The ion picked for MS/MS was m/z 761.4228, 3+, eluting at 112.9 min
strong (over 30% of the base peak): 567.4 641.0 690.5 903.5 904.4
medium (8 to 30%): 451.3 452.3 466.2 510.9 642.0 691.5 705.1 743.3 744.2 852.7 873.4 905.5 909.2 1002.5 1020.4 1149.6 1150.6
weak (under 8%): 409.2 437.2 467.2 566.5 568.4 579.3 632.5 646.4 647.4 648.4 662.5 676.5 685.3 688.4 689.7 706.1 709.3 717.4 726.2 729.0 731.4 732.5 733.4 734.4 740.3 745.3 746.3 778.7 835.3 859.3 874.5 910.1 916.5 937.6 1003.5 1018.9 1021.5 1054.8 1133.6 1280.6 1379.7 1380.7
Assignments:
409.2: y3
466.2: y4
579.3: y5
903.5: y8
452.3: y8 2+
1149.6: y10
705.1: y12 2+
646.4: b3
873.4: b5
1020.4: b6
510.9: b6 2+
1133.6: b7
567.4: b7 2+
1280.6: b8
641.0: b8 2+
1379.7: b9
690.5: b9 2+
852.7: b12 2+
909.2: b13 2+
937.6: b14 2+
743.3: b4-NH3
1002.5: y9 or b6-H2O
467.2: y4 isotope
904.4: y8 isotope
1021.5: b6 isotope
1150.6: y10 isotope
1380.7: b9 isotope
First choice: [TMTpro]-PDENIFLFVPNLIGYAR
How sure: 0.99
Runners-up: nothing close
Molecular formula: C102[13C]7H165N23[15N]2O28
Theoretical neutral mass: 2281.2431 Da
Error: +1.5 ppm
Share of listed intensity explained: 75%
Source protein: CDP-diacylglycerol--inositol 3-phosphatidyltransferase (CDIPT, O14735)
Position in protein: 2-18
Protein's organism: Homo sapiens
Precursor neutral mass: 2281.247 Da
Order taken from the database: P1-E3, N4-I5, P10-L12, Y15-R17

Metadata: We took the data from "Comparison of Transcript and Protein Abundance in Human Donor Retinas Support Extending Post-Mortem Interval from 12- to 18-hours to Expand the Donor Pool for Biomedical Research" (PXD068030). Sample organism: Homo sapiens. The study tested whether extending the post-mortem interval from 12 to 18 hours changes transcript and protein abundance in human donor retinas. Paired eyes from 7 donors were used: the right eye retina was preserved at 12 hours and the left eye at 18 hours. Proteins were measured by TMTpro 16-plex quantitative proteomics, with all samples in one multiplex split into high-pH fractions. Recorded for this sample: material: retina (macular punch inferior to fovea); mixed in multiplex: post-mortem interval 12 h and 18 h, 7 donors; fraction: high pH fraction 34% acetonitrile. Peptides were produced with trypsin as the protease. Spectra were recorded on Orbitrap Eclipse using CID fragmentation. Fragment tolerance: 0.5 m/z.